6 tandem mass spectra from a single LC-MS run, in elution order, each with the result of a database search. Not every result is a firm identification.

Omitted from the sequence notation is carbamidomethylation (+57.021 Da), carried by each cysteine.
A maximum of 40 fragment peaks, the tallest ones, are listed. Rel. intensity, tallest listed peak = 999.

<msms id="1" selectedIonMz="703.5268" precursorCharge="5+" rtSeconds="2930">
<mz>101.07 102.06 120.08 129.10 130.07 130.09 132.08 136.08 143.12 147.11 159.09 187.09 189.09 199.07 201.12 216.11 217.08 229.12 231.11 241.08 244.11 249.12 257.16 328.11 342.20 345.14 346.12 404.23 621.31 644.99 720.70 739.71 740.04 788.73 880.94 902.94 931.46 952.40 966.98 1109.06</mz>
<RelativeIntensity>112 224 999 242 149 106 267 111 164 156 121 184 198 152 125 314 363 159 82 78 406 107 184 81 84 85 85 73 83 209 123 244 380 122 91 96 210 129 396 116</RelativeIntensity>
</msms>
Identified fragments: y_1+ = 147.11; y_15++ = 880.94; y_16++ = 931.46; y_16+++ = 621.31; y_17++ = 966.98; y_17+++ = 644.99; y_20+++ = 720.70; y_21++ = 1109.06; y_21+++ = 739.71; y_22+++ = 788.73; b_2+ = 244.11; y_1-H2O+ = 129.10; y_1-NH3+ = 130.09; a_2+ = 216.11; internal SE-CO = 189.09; internal SE-H2O = 199.07; internal SE = 217.08; internal KQ = 257.16; internal ESE-H2O = 328.11; internal SEQ = 345.14; internal ESE = 346.12; Q immonium = 101.07; E immonium = 102.06; F immonium = 120.08; W immonium = 159.09; y_21+++ iso1 = 740.04
Ranking:
- GWSESEQSEEFGGGIATMERKQTENARPSGEK via the M+1 peak: good
Theoretical neutral mass: 3511.5910 Da
Intensity explained: 76%
Measured neutral mass: 3512.598 Da (M+1 peak)

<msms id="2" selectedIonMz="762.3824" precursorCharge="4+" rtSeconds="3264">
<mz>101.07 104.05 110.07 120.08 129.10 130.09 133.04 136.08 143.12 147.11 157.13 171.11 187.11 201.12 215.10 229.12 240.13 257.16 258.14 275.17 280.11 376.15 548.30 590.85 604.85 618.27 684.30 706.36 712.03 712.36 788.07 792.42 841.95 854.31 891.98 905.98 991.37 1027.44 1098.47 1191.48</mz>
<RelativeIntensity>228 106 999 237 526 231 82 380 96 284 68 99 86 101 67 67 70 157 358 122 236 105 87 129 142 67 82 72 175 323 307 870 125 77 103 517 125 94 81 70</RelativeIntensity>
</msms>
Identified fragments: y_1+ = 147.11; y_2+ = 275.17; y_5+ = 684.30; y_8+ = 1027.44; y_9+ = 1098.47; y_10++ = 618.27; b_2+ = 171.11; b_10++ = 548.30; b_11++ = 604.85; b_14++ = 792.42; b_15++ = 841.95; b_16++ = 905.98; b_19+++ = 712.03; b_21+++ = 788.07; y_1-H2O+ = 129.10; y_1-NH3+ = 130.09; y_2-H2O+ = 257.16; y_2-NH3+ = 258.14; a_2+ = 143.12; internal DV-CO = 187.11; internal VE-CO = 201.12; internal DV = 215.10; internal VE = 229.12; internal PYD = 376.15; Q immonium = 101.07; M immonium = 104.05; H immonium = 110.07; Y immonium = 136.08; b_19+++ iso1 = 712.36
Ranking:
- AVVERNRAAQLPYDVQHADIDYMDQK via the M+1 peak: good
Theoretical neutral mass: 3044.4774 Da
Intensity explained: 84%
Measured neutral mass: 3045.500 Da (M+1 peak)

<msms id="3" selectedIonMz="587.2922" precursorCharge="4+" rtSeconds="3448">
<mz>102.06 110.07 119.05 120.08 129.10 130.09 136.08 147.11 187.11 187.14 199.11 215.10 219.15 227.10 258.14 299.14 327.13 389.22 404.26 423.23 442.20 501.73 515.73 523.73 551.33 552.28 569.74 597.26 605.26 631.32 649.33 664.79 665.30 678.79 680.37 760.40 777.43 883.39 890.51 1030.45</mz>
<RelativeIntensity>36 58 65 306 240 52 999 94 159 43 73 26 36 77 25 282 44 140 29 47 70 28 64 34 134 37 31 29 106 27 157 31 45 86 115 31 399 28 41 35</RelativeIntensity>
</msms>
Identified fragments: y_1+ = 147.11; y_3+ = 404.26; y_4+ = 551.33; y_5+ = 680.37; y_6+ = 777.43; y_6++ = 389.22; y_7+ = 890.51; b_2+ = 327.13; b_9++ = 569.74; b_10++ = 605.26; b_11++ = 678.79; y_1-H2O+ = 129.10; y_1-NH3+ = 130.09; y_6-NH3+ = 760.40; a_2+ = 299.14; internal PE-CO = 199.11; internal PE = 227.10; internal PEFTR = 631.32; E immonium = 102.06; H immonium = 110.07; F immonium = 120.08; Y immonium = 136.08
Ranking:
- YYNSDMHRAAFVLPEFTRK via the M+1 peak: firm
Theoretical neutral mass: 2344.1423 Da
Intensity explained: 78%
Measured neutral mass: 2345.140 Da (M+1 peak)

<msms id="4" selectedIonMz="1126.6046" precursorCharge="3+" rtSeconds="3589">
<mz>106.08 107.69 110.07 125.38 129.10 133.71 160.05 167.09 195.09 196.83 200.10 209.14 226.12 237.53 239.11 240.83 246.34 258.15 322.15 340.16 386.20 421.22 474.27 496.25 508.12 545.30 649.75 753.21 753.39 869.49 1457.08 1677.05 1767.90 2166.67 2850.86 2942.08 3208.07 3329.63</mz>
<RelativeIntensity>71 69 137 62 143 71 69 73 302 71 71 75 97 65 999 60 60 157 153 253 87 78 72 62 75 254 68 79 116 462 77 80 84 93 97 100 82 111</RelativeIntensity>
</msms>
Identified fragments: y_4+ = 474.27; y_5+ = 545.30; y_8+ = 869.49; b_2+ = 239.11; b_3+ = 340.16; b_5+ = 496.25; b_8+ = 753.39; y_1-H2O+ = 129.10; y_2-NH3+ = 258.15; y_3-NH3+ = 386.20; b_3-H2O+ = 322.15; b_4-H2O+ = 421.22; internal AQ = 200.10; internal QP = 226.12; H immonium = 110.07
Ranking:
- THTVGSVAKVEQVKFDALTMHVQPQVAAQQK via the M+2 peak: tentative
Measured neutral mass: 3376.792 Da (M+2 peak)

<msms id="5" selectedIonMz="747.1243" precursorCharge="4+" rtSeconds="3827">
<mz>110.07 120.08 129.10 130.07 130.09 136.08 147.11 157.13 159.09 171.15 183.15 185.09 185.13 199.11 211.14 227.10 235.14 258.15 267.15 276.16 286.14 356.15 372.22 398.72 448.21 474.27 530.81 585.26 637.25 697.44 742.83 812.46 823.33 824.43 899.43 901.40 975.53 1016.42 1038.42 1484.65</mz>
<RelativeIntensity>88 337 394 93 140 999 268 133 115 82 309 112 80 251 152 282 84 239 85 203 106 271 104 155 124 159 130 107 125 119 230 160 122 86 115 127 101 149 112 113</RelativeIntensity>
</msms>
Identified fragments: y_1+ = 147.11; y_2+ = 276.16; y_4+ = 448.21; y_5+ = 585.26; y_8+ = 901.40; y_9+ = 1016.42; y_13+ = 1484.65; y_13++ = 742.83; b_2+ = 185.13; b_6+ = 697.44; b_7+ = 812.46; b_8+ = 975.53; y_1-H2O+ = 129.10; y_1-NH3+ = 130.09; y_2-H2O+ = 258.15; a_2+ = 157.13; internal PL-CO = 183.15; internal SP = 185.09; internal PE-CO = 199.11; internal PL = 211.14; internal PE = 227.10; internal PEE = 356.15; H immonium = 110.07; Y immonium = 136.08
Ranking:
- ALRKLDDYLNSPLPEEIDTNTHGDEK via the M+2 peak: good
Theoretical neutral mass: 2982.4571 Da
Intensity explained: 72%
Measured neutral mass: 2984.468 Da (M+2 peak)

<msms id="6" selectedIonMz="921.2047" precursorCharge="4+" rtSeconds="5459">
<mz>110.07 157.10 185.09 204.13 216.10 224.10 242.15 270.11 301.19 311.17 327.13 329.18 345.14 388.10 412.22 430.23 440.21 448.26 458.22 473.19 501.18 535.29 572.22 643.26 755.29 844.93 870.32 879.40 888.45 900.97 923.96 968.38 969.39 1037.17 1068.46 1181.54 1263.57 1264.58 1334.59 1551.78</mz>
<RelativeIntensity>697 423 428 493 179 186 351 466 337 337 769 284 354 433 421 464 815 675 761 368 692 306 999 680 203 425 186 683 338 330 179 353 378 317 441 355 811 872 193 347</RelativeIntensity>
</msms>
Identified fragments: y_2+ = 204.13; y_4+ = 448.26; y_5+ = 535.29; y_8+ = 879.40; y_12+ = 1263.57; y_13+ = 1334.59; b_4+ = 345.14; b_5+ = 458.22; b_3-H2O+ = 270.11; b_4-H2O+ = 327.13; b_16-NH3++ = 888.45; b_17-NH3++ = 923.96; a_5+ = 430.23; internal PS-CO = 157.10; internal PS = 185.09; internal SAG = 216.10; internal LQ = 242.15; internal SAGL = 329.18; H immonium = 110.07; y_12+ iso1 = 1264.58
Ranking:
- ESAGLIPSPELQEWRVASVAHSAPSEAPSCSPFGK via the M+3 peak: tentative
Measured neutral mass: 3680.790 Da (M+3 peak)

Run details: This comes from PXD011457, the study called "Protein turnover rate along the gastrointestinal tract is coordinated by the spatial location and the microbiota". The sample comes from Mus musculus. Recorded for this sample: fraction: SAX fraction pH 3. Protein cleavage by trypsin. Tandem mass spectra were obtained by HCD.